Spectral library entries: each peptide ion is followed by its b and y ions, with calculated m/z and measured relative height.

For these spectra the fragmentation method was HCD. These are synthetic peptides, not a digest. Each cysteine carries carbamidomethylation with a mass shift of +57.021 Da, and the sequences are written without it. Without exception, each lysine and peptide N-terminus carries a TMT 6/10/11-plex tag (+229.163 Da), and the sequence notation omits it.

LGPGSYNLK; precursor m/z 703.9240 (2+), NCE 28
peak 343.254 100.0 <b1> | peak 376.276 38.0 <y1> |
peak 400.276 52.0 <b2> | peak 489.360 11.0 <y2> |
peak 504.290 5.0 <y7++> | peak 532.801 25.0 <y8++> |
peak 554.350 4.0 <b4> | peak 603.403 14.0 <y3> |
peak 641.382 9.0 <b5> | peak 766.466 10.0 <y4> |
peak 804.445 9.0 <b6> | peak 853.498 4.0 <y5> |
peak 910.520 5.0 <y6> | peak 918.488 9.0 <b7> |
peak 1007.572 33.0 <y7> | peak 1031.572 12.0 <b8> |
peak 1064.594 67.0 <y8>

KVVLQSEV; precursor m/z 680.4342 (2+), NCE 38
peak 118.086 3.0 <y1> | peak 247.129 1.0 <y2> |
peak 334.161 3.0 <y3> | peak 449.828 60.0 <b4++> |
peak 462.219 3.0 <y4> | peak 513.857 100.0 <b5++> |
peak 557.373 50.0 <b6++> | peak 587.428 15.0 <b1> |
peak 621.895 48.0 <b7++> | peak 686.497 12.0 <b2> |
peak 785.565 19.0 <b3> | peak 898.649 14.0 <b4> |
peak 1026.708 7.0 <b5> | peak 1113.740 2.0 <b6>

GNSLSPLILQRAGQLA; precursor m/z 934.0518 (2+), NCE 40
peak 203.139 6.0 <y2> | peak 287.192 43.0 <b1> |
peak 331.198 1.0 <y3> | peak 401.235 50.0 <b2> |
peak 488.267 100.0 <b3> | peak 601.351 69.0 <b4> |
peak 615.357 13.0 <y6> | peak 688.383 87.0 <b5> |
peak 704.927 10.0 <b11++> | peak 740.446 2.0 <b12++> |
peak 743.416 12.0 <y7> | peak 768.957 4.0 <b13++> |
peak 785.435 6.0 <b6> | peak 832.986 10.0 <b14++> |
peak 856.500 20.0 <y8> | peak 889.528 5.0 <b15++> |
peak 898.520 76.0 <b7> | peak 969.584 13.0 <y9> |
peak 1011.604 34.0 <b8> | peak 1082.668 5.0 <y10> |
peak 1124.688 11.0 <b9> | peak 1179.721 51.0 <y11> |
peak 1252.746 5.0 <b10> | peak 1266.753 32.0 <y12> |
peak 1379.837 10.0 <y13> | peak 1466.869 9.0 <y14> |
peak 1580.912 4.0 <y15>

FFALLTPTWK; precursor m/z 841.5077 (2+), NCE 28
peak 376.276 22.0 <y1> | peak 377.239 29.0 <b1> |
peak 524.307 23.0 <b2> | peak 562.355 12.0 <y2> |
peak 595.344 35.0 <b3> | peak 663.403 3.0 <y3> |
peak 708.428 50.0 <b4> | peak 760.456 100.0 <y4> |
peak 821.512 60.0 <b5> | peak 861.503 61.0 <y5> |
peak 922.560 66.0 <b6> | peak 974.587 32.0 <y6> |
peak 1087.671 16.0 <y7> | peak 1120.660 5.0 <b8> |
peak 1158.708 13.0 <y8> | peak 1305.777 15.0 <y9> |
peak 1306.740 9.0 <b9>

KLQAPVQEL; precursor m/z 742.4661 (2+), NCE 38
peak 132.102 15.0 <y1> | peak 389.203 4.0 <y3> |
peak 450.308 100.0 <b4++> | peak 498.834 45.0 <b5++> |
peak 548.368 61.0 <b6++> | peak 585.324 8.0 <y5> |
peak 587.428 25.0 <b1> | peak 612.397 62.0 <b7++> |
peak 656.361 3.0 <y6> | peak 676.919 28.0 <b8++> |
peak 700.512 14.0 <b2> | peak 828.571 43.0 <b3> |
peak 899.608 39.0 <b4> | peak 996.661 3.0 <b5> |
peak 1095.729 11.0 <b6> | peak 1223.788 4.0 <b7>

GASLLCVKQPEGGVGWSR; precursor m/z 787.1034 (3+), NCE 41
peak 175.119 67.0 <y1> | peak 262.151 15.0 <y2> |
peak 287.192 30.0 <b1> | peak 358.229 40.0 <b2> |
peak 445.261 78.0 <b3> | peak 448.230 6.0 <y3> |
peak 505.252 23.0 <y4> | peak 558.345 99.0 <b4> |
peak 604.320 5.0 <y5> | peak 644.397 57.0 <b8++> |
peak 661.342 11.0 <y6> | peak 671.429 74.0 <b5> |
peak 708.426 55.0 <b9++> | peak 715.391 14.0 <y11++> |
peak 718.363 90.0 <y7> | peak 764.925 9.0 <y12++> |
peak 821.474 11.0 <b11++> | peak 831.460 55.0 <b6> |
peak 844.941 7.0 <y13++> | peak 847.406 11.0 <y8> |
peak 849.984 12.0 <b12++> | peak 878.495 26.0 <b13++> |
peak 901.483 6.0 <y14++> | peak 928.029 7.0 <b14++> |
peak 930.528 24.0 <b7> | peak 944.458 100.0 <y9> |
peak 956.540 11.0 <b15++> | peak 958.025 5.0 <y15++> |
peak 1072.517 20.0 <y10> | peak 1093.096 7.0 <b17++> |
peak 1429.775 7.0 <y11>

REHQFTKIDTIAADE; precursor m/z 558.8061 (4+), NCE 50
peak 148.060 71.0 <y1> | peak 193.639 5.0 <b1++> |
peak 258.161 9.0 <b2++> | peak 263.087 37.0 <y2> |
peak 326.690 26.0 <b3++> | peak 386.271 11.0 <b1> |
peak 390.719 17.0 <b4++> | peak 462.607 18.0 <b7+++> |
peak 464.254 8.0 <b5++> | peak 500.301 9.0 <b8+++> |
peak 514.777 6.0 <b6++> | peak 515.314 10.0 <b2> |
peak 538.644 100.0 <b9+++> | peak 572.326 7.0 <b10+++> |
peak 610.021 2.0 <b11+++> | peak 652.373 7.0 <b3> |
peak 693.406 7.0 <b7++> | peak 780.431 5.0 <b4> |
peak 807.462 13.0 <b9++> | peak 857.986 1.0 <b10++> |
peak 927.500 2.0 <b5> | peak 1028.547 4.0 <b6>

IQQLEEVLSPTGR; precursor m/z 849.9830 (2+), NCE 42
peak 175.119 48.0 <y1> | peak 232.140 13.0 <y2> |
peak 333.188 8.0 <y3> | peak 343.254 100.0 <b1> |
peak 430.241 54.0 <y4> | peak 471.313 69.0 <b2> |
peak 517.273 26.0 <y5> | peak 599.371 64.0 <b3> |
peak 630.357 30.0 <y6> | peak 712.456 39.0 <b4> |
peak 729.425 38.0 <y7> | peak 841.498 42.0 <b5> |
peak 858.468 42.0 <y8> | peak 970.541 91.0 <b6> |
peak 987.511 22.0 <y9> | peak 1069.609 42.0 <b7> |
peak 1100.595 25.0 <y10> | peak 1182.693 10.0 <b8> |
peak 1228.653 20.0 <y11> | peak 1356.712 30.0 <y12>

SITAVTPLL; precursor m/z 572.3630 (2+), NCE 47
peak 132.102 4.0 <y1> | peak 245.186 12.0 <y2> |
peak 317.202 29.0 <b1> | peak 342.239 6.0 <y3> |
peak 430.286 29.0 <b2> | peak 531.334 54.0 <b3> |
peak 602.371 100.0 <b4> | peak 701.440 25.0 <b5> |
peak 802.487 5.0 <b6>

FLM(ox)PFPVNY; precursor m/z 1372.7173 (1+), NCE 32
peak 296.124 16.5 <y2> | peak 377.239 47.1 <b1> |
peak 490.323 100.0 <b2> | peak 492.245 55.3 <y4> |
peak 637.358 91.7 <b3> | peak 639.314 9.4 <y5> |
peak 734.411 10.6 <b4> | peak 736.366 32.9 <y6> |
peak 881.479 58.8 <b5> | peak 1077.600 14.1 <b7> |
peak 1191.643 27.1 <b8>

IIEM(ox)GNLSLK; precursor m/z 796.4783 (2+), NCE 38
peak 343.254 100.0 <b1> | peak 376.276 58.0 <y1> |
peak 456.338 41.0 <b2> | peak 489.360 23.0 <y2> |
peak 576.392 28.0 <y3> | peak 585.381 34.0 <b3> |
peak 689.476 9.0 <y4> | peak 732.416 2.0 <b4> |
peak 803.519 4.0 <y5> | peak 860.540 14.0 <y6> |
peak 903.481 2.0 <b6> | peak 1007.576 1.0 <y7> |
peak 1016.565 1.0 <b7> | peak 1103.597 1.0 <b8> |
peak 1136.618 1.0 <y8> | peak 1249.702 1.0 <y9>

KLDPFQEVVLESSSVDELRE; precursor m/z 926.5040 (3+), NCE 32
peak 294.218 1.0 <b1++> | peak 304.162 1.0 <y2> |
peak 350.760 1.0 <b2++> | peak 408.273 100.0 <b3++> |
peak 417.246 6.0 <y3> | peak 456.800 2.0 <b4++> |
peak 530.334 8.0 <b5++> | peak 546.288 11.0 <y4> |
peak 587.428 2.0 <b1> | peak 594.363 19.0 <b6++> |
peak 658.884 81.0 <b7++> | peak 661.315 4.0 <y5> |
peak 700.512 2.0 <b2> | peak 708.419 73.0 <b8++> |
peak 757.953 52.0 <b9++> | peak 760.384 2.0 <y6> |
peak 814.495 13.0 <b10++> | peak 815.539 17.0 <b3> |
peak 847.416 5.0 <y7> | peak 879.016 8.0 <b11++> |
peak 922.532 2.0 <b12++> | peak 934.448 9.0 <y8> |
peak 1021.480 20.0 <y9> | peak 1059.660 3.0 <b5> |
peak 1116.612 1.0 <b16++> | peak 1150.522 20.0 <y10> |
peak 1187.719 1.0 <b6> | peak 1263.606 22.0 <y11> |
peak 1316.761 4.0 <b7> | peak 1362.675 15.0 <y12> |
peak 1415.830 2.0 <b8> | peak 1461.743 4.0 <y13> |
peak 1590.786 2.0 <y14> | peak 1962.965 2.0 <y17>

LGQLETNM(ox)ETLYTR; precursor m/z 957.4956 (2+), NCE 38
peak 175.119 79.4 <y1> | peak 276.167 17.7 <y2> |
peak 343.254 85.3 <b1> | peak 400.276 50.0 <b2> |
peak 439.230 20.6 <y3> | peak 528.334 100.0 <b3> |
peak 552.314 29.4 <y4> | peak 641.418 44.1 <b4> |
peak 653.362 50.0 <y5> | peak 770.461 61.8 <b5> |
peak 782.404 20.6 <y6> | peak 871.509 23.5 <b6> |
peak 985.552 26.5 <b7>